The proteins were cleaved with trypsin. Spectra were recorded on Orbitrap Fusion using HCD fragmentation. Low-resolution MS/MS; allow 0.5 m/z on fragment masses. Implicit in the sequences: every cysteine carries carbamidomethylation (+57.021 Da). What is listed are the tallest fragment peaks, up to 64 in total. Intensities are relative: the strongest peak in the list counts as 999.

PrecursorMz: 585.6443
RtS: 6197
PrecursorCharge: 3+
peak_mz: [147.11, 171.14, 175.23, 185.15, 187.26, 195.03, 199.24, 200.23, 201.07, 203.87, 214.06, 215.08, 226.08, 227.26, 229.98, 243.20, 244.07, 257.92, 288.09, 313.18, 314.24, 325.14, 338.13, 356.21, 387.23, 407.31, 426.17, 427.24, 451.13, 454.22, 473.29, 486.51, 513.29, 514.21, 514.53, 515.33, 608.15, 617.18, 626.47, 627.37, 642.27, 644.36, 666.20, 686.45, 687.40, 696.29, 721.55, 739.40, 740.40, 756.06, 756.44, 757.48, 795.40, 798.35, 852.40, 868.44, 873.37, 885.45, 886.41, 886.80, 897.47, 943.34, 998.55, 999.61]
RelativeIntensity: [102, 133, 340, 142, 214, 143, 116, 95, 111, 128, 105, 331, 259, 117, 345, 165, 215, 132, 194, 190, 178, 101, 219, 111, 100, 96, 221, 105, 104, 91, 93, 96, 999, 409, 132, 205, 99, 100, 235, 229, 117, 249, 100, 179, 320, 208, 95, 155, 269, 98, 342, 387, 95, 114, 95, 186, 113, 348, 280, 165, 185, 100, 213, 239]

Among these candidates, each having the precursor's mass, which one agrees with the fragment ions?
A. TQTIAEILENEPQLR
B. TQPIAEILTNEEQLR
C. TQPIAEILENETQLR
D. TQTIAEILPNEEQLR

Select A (TQTIAEILENEPQLR).

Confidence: confident
Identified fragments: 175.23 is y1 | 288.09 is y2 | 313.18 is b3-18 | 513.29 is y4 | 514.21 is y4 isotope | 642.27 is y5 | 644.36 is b6 | 739.40 is y6-17 or b7-18 | 756.44 is y6 | 757.48 is b7 | 885.45 is y7 | 998.55 is y8 | 999.61 is b9